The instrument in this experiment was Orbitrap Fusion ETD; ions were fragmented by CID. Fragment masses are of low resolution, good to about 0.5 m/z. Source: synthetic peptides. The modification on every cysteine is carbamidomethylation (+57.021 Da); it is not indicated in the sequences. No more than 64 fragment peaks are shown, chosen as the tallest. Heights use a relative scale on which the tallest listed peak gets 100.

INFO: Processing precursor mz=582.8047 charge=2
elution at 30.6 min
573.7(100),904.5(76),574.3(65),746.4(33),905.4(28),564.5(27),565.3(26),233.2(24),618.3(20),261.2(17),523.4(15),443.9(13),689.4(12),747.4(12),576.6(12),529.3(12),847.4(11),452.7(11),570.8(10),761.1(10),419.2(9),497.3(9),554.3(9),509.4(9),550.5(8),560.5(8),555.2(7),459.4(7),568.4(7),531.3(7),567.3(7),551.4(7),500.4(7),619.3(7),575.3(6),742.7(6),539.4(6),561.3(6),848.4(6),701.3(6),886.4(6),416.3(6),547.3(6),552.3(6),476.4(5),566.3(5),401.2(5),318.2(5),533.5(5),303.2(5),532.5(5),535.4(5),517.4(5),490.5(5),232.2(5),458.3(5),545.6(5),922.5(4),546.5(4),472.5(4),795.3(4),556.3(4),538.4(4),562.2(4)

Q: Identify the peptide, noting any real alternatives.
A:
* FLGTGASDLAGR (99%)

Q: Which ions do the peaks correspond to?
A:
573.7 parent-H2O^2
904.5 y10
746.4 y8
905.4 y10 13C
233.2 a2
618.3 y6
261.2 b2
443.9 y10-H2O^2
689.4 y7
747.4 y8 13C
529.3 b6-H2O
847.4 y9
452.7 y10^2
419.2 b4
509.4 y11^2
531.3 y5
619.3 y6 13C
848.4 y9 13C
886.4 y10-H2O
416.3 y4
547.3 b6
401.2 b4-H2O
318.2 b3
303.2 y3
232.2 y2
458.3 b5-H2O

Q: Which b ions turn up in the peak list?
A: b2, b3, b4 and b6.

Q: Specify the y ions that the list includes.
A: y2, y3, y4, y5, y6, y7, y8, y9, y10 and y11.